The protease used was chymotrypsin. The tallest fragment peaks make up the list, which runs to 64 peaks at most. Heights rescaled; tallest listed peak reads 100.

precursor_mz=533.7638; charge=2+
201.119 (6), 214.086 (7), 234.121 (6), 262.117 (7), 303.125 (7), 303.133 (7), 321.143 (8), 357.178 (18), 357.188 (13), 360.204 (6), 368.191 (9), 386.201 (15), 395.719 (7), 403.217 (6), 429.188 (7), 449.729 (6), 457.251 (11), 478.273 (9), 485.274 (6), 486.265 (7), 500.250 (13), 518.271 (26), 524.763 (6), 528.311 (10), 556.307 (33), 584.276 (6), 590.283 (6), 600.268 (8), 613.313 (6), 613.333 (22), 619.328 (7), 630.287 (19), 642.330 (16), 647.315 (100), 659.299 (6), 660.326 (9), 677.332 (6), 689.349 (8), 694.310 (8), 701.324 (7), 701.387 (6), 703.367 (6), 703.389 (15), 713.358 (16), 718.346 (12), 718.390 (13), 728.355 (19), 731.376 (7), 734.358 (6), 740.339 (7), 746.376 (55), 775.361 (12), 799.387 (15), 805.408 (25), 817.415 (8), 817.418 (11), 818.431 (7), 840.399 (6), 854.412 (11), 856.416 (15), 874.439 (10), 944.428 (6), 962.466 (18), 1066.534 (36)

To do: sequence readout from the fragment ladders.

Precursor at m/z 533.7638 and 2+, hence neutral mass 1065.513 Da.

Reading the b ions from the N-terminus, with a proton (1.007) as the start:
b2 262.117: +261.110 = a gap that fits F + N (order open)
b4 518.271: +256.154 = a gap that fits K + Q (order open)
b5 647.315: +129.044 = E
b6 746.376: +99.061 = V
b7 817.418: +71.042 = A
b8 874.439: +57.021 = G
Remainder from the last b ion to MH+ minus water: 174.07 = maybe S + S

Putting the steps together: [261.110][256.154]EVAG[174.07]. This is not a full sequence.

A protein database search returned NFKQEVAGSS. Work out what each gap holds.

261.110: NF, 261.111 by calculation
256.154: KQ, 256.154 by calculation
174.07: SS, 174.064 by calculation
Calculated mass 1065.509 Da; observed 1065.513 Da.

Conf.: 0.99
Peak annotations: a(2) (234.12), b(2) (262.12), y(4)-18 (303.13), y(4) (321.14), int. QEV (357.18), int. KQE-18 (368.19), int. KQE (386.20), int. KQEV (485.27), b(4) (518.27), precursor-18^2+ (524.76), b(5)-17 (630.29), b(5) (647.32), y(7)-18 (659.30), a(6) (718.39), b(6) (746.38), y(8) (805.41), b(7) (817.42), b(8)-18 (856.42), b(8) (874.44)